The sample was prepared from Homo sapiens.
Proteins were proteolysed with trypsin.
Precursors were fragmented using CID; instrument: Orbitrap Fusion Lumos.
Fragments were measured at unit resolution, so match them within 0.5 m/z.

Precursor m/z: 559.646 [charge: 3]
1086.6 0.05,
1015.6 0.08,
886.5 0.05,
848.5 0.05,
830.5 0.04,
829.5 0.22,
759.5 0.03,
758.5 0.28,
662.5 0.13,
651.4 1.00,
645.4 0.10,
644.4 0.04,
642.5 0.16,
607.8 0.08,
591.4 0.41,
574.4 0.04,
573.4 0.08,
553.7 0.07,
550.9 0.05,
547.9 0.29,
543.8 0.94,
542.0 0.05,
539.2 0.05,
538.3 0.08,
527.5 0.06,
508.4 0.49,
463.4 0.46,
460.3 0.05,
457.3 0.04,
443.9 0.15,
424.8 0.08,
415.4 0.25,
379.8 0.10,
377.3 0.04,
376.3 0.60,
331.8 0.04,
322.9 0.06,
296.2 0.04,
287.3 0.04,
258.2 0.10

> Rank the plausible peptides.
(tmt)-SAEAGIAGEAQSK(tmt)
Conf.: 99%

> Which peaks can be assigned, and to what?
- b12(2+), 651.4
- b10(2+), 543.8
- y1, 376.3
- b9(2+), 508.4
- y2, 463.4
- y3, 591.4
- b6, 758.5
- b7(2+), 415.4
- b7, 829.5
- b12-H2O(2+), 642.5
- b8(2+), 443.9
- y4, 662.5
- b5 or y11(2+), 645.4
- b6(2+), 379.8
- y3-H2O, 573.4
- b9, 1015.6
- y6(2+), 424.8
- b11(2+), 607.8
- precursor-H2O(3+), 553.7
- b8, 886.5
- y7(2+), 460.3
- b10, 1086.6
- y6, 848.5
- y4-H2O, 644.4
- y3(2+), 296.2
- y4(2+), 331.8
- y1 M+1, 377.3
- b6 M+1, 759.5

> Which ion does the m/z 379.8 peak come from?
m/z 379.8 is identified as b6(2+), representing the first 6 residues (SAEAGI), charge 2+.

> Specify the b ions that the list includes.
b6, b7, b8, b9, b10, b11 and b12.

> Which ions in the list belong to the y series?
y1, y2, y3, y4, y6 and y7.